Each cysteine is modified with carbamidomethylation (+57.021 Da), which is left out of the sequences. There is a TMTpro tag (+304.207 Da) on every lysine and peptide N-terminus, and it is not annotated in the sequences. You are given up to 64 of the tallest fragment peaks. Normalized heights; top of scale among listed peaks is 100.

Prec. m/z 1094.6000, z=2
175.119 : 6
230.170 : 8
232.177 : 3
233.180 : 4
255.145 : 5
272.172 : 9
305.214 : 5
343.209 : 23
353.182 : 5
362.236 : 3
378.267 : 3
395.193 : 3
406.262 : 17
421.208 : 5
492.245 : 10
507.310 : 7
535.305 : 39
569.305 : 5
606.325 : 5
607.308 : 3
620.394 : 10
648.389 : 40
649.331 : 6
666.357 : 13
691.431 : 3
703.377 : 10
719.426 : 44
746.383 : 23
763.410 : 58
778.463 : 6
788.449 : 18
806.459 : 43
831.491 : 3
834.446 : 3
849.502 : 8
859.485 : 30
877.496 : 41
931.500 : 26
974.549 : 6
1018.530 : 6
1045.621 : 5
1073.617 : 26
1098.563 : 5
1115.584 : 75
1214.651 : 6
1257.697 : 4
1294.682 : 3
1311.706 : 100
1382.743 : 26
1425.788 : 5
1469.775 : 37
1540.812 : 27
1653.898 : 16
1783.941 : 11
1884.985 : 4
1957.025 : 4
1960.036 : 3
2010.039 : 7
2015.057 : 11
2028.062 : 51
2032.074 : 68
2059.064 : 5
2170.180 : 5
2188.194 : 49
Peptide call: TELASAPVPSPAPPPEAPR, probability 99%
PTMs: only the fixed ones | Formula: C92[13C]7H159N23[15N]2O30 | Explained intensity: 81% | Cleavages seen: 17 of 18 | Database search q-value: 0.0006 | Protein match: Synaptopodin 2-like protein (SYNPO2L, Q9H987) | Protein's organism: Homo sapiens | Order not shown by the fragments: P15-E16
Peak labels: 175.119 y1 | 272.172 y2 | 343.209 y3 | 569.305 y5 | 666.357 y6 | 763.410 y7 | 834.446 y8 | 931.500 y9 | 1018.530 y10 | 1115.584 y11 | 1214.651 y12 | 1311.706 y13 | 1382.743 y14 | 1469.775 y15 | 1540.812 y16 | 1653.898 y17 | 406.262 b1 | 535.305 b2 | 648.389 b3 | 719.426 b4 | 806.459 b5 | 877.496 b6 | 974.549 b7 | 1073.617 b8 | 1257.697 b10 | 1425.788 b12 | 255.145 y2-NH3 | 649.331 y6-NH3 | 746.383 y7-NH3 | 1098.563 y11-NH3 | 1294.682 y13-NH3 | 788.449 b5-H2O | 859.485 b6-H2O | 378.267 a1 | 507.310 a2 | 620.394 a3 | 691.431 a4 | 778.463 a5 | 849.502 a6 | 1045.621 a8 | 2188.194 precursor | 353.182 int(PSPA) | 395.193 int(PPEA) | 421.208 int(PPPE) | 492.245 int(PPPEA) | 305.214 intact tag

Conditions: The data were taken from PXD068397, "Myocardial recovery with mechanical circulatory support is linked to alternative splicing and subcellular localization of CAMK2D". Source organism: Homo sapiens. The protease here was trypsin. The measurements were made on Q Exactive HF-X. The software merged each recognised isotope cluster into one peak at charge 1.